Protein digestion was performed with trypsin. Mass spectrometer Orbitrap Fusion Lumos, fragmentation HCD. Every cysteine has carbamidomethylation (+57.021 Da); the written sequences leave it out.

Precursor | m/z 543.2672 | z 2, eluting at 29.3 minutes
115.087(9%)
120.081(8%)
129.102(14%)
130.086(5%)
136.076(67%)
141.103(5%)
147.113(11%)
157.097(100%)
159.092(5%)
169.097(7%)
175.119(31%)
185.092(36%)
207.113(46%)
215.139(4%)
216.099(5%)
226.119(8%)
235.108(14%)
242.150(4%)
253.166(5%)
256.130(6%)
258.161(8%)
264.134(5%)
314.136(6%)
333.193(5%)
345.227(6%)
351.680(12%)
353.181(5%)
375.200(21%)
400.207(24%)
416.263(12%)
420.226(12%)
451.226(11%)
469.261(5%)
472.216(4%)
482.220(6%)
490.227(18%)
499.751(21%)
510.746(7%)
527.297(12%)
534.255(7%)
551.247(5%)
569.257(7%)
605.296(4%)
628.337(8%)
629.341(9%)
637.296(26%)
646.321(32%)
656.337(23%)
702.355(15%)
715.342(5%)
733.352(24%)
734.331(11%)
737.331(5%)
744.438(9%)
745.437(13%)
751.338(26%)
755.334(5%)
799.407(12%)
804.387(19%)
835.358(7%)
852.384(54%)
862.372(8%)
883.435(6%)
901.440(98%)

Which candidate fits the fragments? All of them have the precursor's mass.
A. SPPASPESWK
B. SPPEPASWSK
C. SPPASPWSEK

Option: A; peptide: SPPASPESWK. Matched b and y ion counts: 11 for A, 8 for B and 9 for C.

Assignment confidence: 99%
Interpreted peaks: a2 = 157.097, y8 = 901.440, b2 = 185.092, y5 = 646.321, y6 = 733.352, y9++ = 499.751, y7 = 804.387, y1-H2O = 129.102, y3 = 420.226, y1 = 147.113, y8++ = 451.226, internal-PASPES = 569.257, internal-PAS = 256.130, y8-H2O = 883.435, internal-SPE = 314.136, b4 = 353.181, immonium W = 159.092, b3-H2O = 264.134, y2 = 333.193, y6-H2O = 715.342, y1-NH3 = 130.086